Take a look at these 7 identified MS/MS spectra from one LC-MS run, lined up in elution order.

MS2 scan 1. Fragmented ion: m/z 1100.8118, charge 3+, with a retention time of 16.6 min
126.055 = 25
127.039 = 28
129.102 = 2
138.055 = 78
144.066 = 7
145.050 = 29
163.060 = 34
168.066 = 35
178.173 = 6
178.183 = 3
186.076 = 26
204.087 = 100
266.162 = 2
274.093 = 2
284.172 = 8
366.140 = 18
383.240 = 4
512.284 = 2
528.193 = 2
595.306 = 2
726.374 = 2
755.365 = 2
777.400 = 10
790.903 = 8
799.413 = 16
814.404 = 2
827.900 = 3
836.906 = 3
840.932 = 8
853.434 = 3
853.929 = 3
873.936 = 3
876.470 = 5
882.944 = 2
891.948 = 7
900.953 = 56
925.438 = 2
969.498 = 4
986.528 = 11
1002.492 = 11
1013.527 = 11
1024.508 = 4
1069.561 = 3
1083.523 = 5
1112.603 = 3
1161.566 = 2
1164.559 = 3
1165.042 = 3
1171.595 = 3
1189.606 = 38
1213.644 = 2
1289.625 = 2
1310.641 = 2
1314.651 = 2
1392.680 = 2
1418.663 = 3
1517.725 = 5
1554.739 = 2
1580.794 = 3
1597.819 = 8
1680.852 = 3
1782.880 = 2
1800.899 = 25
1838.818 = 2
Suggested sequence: VGN(HexNAc2Hex8)NTVHVHQEVHK (0.90)
Chemical formula: C132H214N26O71 | Error: +6.1 ppm | Bonds covered: 8 of 13 | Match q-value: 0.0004 | From protein: Dickkopf-related protein 3 (Dkk3, Q9QUN9)
Peak labels: [(129.102, "a2"), (138.055, "ox HexNAc fragment"), (144.066, "ox HexNAc fragment"), (168.066, "ox HexNAc-2H2O"), (186.076, "ox HexNAc-H2O"), (204.087, "ox HexNAc"), (266.162, "y2-H2O"), (284.172, "y2"), (366.140, "ox HexHexNAc"), (383.240, "y3"), (512.284, "y4"), (528.193, "ox Hex2HexNAc"), (777.400, "y6"), (799.413, "Y0 2+"), (876.470, "y7"), (900.953, "Y1 2+"), (1002.492, "Y2 2+"), (1013.527, "y8"), (1083.523, "Y3 2+"), (1112.603, "y9"), (1213.644, "y10"), (1314.651, "b12"), (1597.819, "Y0"), (1800.899, "Y1")]

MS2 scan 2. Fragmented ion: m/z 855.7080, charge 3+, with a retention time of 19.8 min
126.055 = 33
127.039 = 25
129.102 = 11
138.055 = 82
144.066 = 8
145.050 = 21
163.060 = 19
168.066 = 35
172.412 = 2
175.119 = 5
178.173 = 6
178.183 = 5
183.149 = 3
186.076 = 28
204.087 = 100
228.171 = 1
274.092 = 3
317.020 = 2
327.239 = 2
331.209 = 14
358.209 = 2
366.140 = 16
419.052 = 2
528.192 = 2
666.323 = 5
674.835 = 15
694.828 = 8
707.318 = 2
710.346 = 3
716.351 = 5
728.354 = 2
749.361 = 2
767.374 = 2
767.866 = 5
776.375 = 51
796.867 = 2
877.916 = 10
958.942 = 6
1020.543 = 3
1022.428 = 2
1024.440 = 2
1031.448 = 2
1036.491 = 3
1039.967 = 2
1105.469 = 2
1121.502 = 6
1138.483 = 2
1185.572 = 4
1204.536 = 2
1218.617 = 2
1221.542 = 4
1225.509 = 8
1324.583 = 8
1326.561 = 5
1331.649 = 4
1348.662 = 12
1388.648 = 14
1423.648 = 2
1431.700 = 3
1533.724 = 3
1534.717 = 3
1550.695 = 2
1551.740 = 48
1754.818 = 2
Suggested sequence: KVVSNNC(cam)TDGVR carrying about 1216 Da of N-glycan of unsettled composition (0.90)
Peak labels: [(138.055, "ox HexNAc fragment"), (144.066, "ox HexNAc fragment"), (168.066, "ox HexNAc-2H2O"), (175.119, "y1"), (186.076, "ox HexNAc-H2O"), (204.087, "ox HexNAc"), (228.171, "b2"), (327.239, "b3"), (331.209, "y3"), (366.140, "ox HexHexNAc"), (528.192, "ox Hex2HexNAc"), (674.835, "Y0 2+"), (707.318, "y6"), (776.375, "Y1 2+"), (877.916, "Y2 2+"), (958.942, "Y3 2+"), (1022.428, "y9"), (1039.967, "Y4 2+"), (1121.502, "y10"), (1348.662, "Y0"), (1551.740, "Y1"), (1754.818, "Y2")]

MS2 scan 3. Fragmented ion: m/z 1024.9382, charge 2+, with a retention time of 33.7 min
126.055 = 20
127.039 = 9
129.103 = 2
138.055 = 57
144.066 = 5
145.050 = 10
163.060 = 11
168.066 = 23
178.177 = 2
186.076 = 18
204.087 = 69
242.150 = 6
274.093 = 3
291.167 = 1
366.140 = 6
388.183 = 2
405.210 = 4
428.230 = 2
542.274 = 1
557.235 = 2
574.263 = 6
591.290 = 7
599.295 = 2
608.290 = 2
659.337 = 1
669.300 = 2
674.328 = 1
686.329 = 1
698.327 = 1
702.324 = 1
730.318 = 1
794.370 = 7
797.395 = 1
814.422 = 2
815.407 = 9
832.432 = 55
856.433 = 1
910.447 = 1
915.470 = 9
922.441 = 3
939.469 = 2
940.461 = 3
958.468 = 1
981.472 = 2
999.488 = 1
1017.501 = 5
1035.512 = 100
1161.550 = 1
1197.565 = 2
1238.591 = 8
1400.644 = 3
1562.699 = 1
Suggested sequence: LQWNGSK with an N-glycan of about 1216 Da, composition not settled (0.90)
Peak labels: [(129.103, "y1-H2O"), (138.055, "ox HexNAc fragment"), (144.066, "ox HexNAc fragment"), (168.066, "ox HexNAc-2H2O"), (186.076, "ox HexNAc-H2O"), (204.087, "ox HexNAc"), (242.150, "b2"), (291.167, "y3"), (366.140, "ox HexHexNAc"), (388.183, "y4-NH3"), (405.210, "y4"), (428.230, "b3"), (542.274, "b4"), (574.263, "y5-NH3"), (591.290, "y5"), (599.295, "b5"), (669.300, "b6-NH3"), (686.329, "b6"), (702.324, "y6-NH3"), (832.432, "Y0"), (1035.512, "Y1"), (1238.591, "Y2"), (1400.644, "Y3"), (1562.699, "Y4")]

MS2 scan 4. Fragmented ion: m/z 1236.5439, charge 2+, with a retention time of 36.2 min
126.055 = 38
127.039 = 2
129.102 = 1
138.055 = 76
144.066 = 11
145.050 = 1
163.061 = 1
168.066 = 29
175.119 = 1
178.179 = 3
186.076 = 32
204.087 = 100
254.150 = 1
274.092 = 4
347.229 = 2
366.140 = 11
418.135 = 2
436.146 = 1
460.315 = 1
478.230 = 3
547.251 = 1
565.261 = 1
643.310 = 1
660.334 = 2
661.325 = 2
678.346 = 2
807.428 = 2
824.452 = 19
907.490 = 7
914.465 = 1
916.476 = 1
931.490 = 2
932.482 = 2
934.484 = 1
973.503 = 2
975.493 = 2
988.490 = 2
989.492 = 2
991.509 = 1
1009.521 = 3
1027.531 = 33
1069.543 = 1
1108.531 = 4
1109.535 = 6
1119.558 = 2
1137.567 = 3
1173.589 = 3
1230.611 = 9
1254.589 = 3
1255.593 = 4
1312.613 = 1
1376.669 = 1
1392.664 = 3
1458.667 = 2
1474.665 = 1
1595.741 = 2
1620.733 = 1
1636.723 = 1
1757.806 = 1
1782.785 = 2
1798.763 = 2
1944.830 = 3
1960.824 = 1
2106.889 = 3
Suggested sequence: YSN(HexNAc5Hex3Fuc1)LSLK (0.90)
Chemical formula: C101H166N14O56 | Error: +6.5 ppm | Bonds covered: 4 of 6 | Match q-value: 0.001 | From protein: Embigin (Emb, P21995)
Peak labels: [(129.102, "y1-H2O"), (138.055, "ox HexNAc fragment"), (144.066, "ox HexNAc fragment"), (168.066, "ox HexNAc-2H2O"), (186.076, "ox HexNAc-H2O"), (204.087, "ox HexNAc"), (347.229, "y3"), (366.140, "ox HexHexNAc"), (460.315, "y4"), (478.230, "b4"), (547.251, "b5-H2O"), (565.261, "b5"), (660.334, "b6-H2O"), (661.325, "b6-NH3"), (678.346, "b6"), (824.452, "Y0"), (1027.531, "Y1"), (1173.589, "Y1+Fuc"), (1230.611, "Y2"), (1376.669, "Y2+Fuc"), (1392.664, "Y3")]

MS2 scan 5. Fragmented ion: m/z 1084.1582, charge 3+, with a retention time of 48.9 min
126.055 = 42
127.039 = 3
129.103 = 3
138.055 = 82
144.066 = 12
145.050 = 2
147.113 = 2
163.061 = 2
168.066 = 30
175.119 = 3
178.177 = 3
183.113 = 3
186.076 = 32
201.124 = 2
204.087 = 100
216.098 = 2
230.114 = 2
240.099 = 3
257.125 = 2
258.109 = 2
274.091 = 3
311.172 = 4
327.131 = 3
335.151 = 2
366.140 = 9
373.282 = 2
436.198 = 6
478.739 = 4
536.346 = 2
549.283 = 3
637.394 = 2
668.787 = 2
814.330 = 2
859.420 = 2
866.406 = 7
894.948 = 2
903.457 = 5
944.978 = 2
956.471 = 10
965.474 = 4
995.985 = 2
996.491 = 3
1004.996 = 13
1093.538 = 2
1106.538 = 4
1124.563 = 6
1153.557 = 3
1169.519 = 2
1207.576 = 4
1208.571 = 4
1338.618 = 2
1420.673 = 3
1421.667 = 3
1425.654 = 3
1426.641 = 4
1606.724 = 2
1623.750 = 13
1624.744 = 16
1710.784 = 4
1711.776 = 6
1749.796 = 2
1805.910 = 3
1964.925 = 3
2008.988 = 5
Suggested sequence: WSC(cam)DHKQNITYLLK plus an N-glycan near 1445 Da; its composition is open (0.90)
Peak labels: [(129.103, "y1-H2O"), (138.055, "ox HexNAc fragment"), (144.066, "ox HexNAc fragment"), (147.113, "y1"), (168.066, "ox HexNAc-2H2O"), (186.076, "ox HexNAc-H2O"), (204.087, "ox HexNAc"), (366.140, "ox HexHexNAc"), (373.282, "y3"), (536.346, "y4"), (637.394, "y5"), (814.330, "b6"), (903.457, "Y0 2+"), (1004.996, "Y1 2+"), (1106.538, "Y2 2+"), (1169.519, "b9"), (1805.910, "Y0"), (2008.988, "Y1")]

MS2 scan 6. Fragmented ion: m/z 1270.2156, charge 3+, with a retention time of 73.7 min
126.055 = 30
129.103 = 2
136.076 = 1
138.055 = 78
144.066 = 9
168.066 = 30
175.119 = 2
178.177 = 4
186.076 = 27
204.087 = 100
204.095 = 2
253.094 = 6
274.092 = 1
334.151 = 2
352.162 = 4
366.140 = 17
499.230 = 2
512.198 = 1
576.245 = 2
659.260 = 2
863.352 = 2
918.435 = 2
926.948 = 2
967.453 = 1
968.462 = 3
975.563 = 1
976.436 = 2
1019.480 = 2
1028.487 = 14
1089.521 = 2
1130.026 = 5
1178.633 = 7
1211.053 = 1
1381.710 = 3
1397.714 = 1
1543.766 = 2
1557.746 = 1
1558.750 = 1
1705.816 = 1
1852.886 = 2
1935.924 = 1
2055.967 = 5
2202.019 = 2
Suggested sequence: HDVFC(cam)GFLLC(cam)TNLTR, glycosylated (about 1956 Da of glycan, composition uncertain) (0.90)
Peak labels: [(138.055, "ox HexNAc fragment"), (144.066, "ox HexNAc fragment"), (168.066, "ox HexNAc-2H2O"), (175.119, "y1"), (186.076, "ox HexNAc-H2O"), (204.087, "ox HexNAc"), (253.094, "b2"), (334.151, "b3-H2O"), (352.162, "b3"), (366.140, "ox HexHexNAc"), (499.230, "b4"), (512.198, "ox HexHexNAcFuc"), (659.260, "b5"), (863.352, "b7"), (926.948, "Y0 2+"), (976.436, "b8"), (1028.487, "Y1 2+"), (1089.521, "b9"), (1130.026, "Y2 2+"), (1211.053, "Y3 2+"), (1852.886, "Y0"), (2055.967, "Y1"), (2202.019, "Y1+Fuc")]

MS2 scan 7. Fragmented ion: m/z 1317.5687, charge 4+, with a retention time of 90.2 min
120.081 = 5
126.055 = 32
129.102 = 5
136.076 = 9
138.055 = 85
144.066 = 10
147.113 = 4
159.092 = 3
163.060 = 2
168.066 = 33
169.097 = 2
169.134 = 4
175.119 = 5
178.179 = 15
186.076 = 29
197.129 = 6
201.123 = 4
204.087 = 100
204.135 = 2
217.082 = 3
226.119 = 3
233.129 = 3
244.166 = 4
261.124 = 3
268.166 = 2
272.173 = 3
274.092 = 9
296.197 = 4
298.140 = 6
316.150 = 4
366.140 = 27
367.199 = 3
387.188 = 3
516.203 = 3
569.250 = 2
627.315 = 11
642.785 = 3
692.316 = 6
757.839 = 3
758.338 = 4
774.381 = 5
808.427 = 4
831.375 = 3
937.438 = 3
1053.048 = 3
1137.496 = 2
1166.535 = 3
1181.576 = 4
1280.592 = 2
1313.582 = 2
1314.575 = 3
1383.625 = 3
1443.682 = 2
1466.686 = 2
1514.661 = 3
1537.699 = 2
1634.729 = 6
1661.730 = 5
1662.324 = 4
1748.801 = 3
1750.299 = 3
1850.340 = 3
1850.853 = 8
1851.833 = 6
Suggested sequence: RDEDAENLGHFVMFPANGSIDLMYFPYYGK, glycosylated (about 1769 Da of glycan, composition uncertain), taking the precursor as the M+2 isotope peak (0.90)
Peak labels: [(120.081, "immonium F"), (129.102, "y1-H2O"), (136.076, "immonium Y"), (138.055, "ox HexNAc fragment"), (144.066, "ox HexNAc fragment"), (147.113, "y1"), (168.066, "ox HexNAc-2H2O"), (169.097, "internal PA"), (186.076, "ox HexNAc-H2O"), (201.123, "internal SI"), (204.087, "ox HexNAc"), (204.135, "y2"), (233.129, "internal PY-CO"), (261.124, "internal PY"), (298.140, "internal SID-H2O"), (316.150, "internal SID"), (366.140, "ox HexHexNAc"), (367.199, "y3"), (516.203, "b4"), (569.250, "b10 2+"), (627.315, "y5"), (642.785, "b11 2+"), (692.316, "b12 2+"), (757.839, "b13 2+"), (758.338, "b13 2+ isotope"), (774.381, "y6"), (831.375, "b14 2+"), (937.438, "y7"), (1137.496, "b10"), (1181.576, "y9"), (1280.592, "b23 2+"), (1383.625, "b12"), (1514.661, "b13"), (1661.730, "b14"), (1748.801, "Y0 2+"), (1850.340, "Y1 2+"), (1850.853, "Y1 2+ isotope")]

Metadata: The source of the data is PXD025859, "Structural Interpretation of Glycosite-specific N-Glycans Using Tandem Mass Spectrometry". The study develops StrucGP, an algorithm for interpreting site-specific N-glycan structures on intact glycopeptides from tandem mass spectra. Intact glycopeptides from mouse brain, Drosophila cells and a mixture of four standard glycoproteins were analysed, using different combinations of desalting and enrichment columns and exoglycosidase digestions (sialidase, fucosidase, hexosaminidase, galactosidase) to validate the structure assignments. Conditions of this sample: organism: Mus musculus; material: brain; treatment: untreated; extract: MAX glycopeptide enrichment. Cleavage enzyme: trypsin. These are HCD spectra acquired on Orbitrap Fusion Lumos.